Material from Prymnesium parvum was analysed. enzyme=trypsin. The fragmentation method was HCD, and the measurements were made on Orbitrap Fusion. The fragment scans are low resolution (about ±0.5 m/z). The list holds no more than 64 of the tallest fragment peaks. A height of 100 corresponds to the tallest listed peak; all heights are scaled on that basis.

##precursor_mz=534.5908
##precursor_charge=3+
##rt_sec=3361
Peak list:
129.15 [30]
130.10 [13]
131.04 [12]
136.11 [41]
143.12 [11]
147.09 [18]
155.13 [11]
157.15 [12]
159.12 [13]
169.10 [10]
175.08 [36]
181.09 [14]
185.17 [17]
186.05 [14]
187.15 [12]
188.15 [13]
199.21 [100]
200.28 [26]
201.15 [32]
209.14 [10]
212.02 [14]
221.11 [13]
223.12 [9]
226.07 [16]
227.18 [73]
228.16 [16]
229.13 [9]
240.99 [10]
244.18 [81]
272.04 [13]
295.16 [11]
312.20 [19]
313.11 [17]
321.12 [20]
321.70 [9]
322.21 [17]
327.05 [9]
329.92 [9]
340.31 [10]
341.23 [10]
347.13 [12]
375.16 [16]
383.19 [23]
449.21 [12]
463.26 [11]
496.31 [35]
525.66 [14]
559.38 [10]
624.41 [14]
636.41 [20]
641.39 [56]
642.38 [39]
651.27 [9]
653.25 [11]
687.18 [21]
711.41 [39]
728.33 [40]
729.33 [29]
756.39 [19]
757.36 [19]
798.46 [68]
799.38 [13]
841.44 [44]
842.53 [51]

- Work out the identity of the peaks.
  y1 = 175.08 | y2 = 312.20 | y3 = 383.19 | y4 = 496.31 | y5 = 624.41 | y6 = 711.41 | y7 = 798.46 | y8++ = 449.21 | y10++ = 559.38 | y12++ = 636.41 | y2-NH3 = 295.16 | a2 = 188.15 | imm. Y = 136.11 | y7 isotope = 799.38

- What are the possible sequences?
  1. QSDPGGYVSSQLAHR, 98%

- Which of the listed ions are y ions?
  y1, y2, y3, y4, y5, y6, y7, y8, y10 and y12.

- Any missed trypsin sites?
  No missed sites.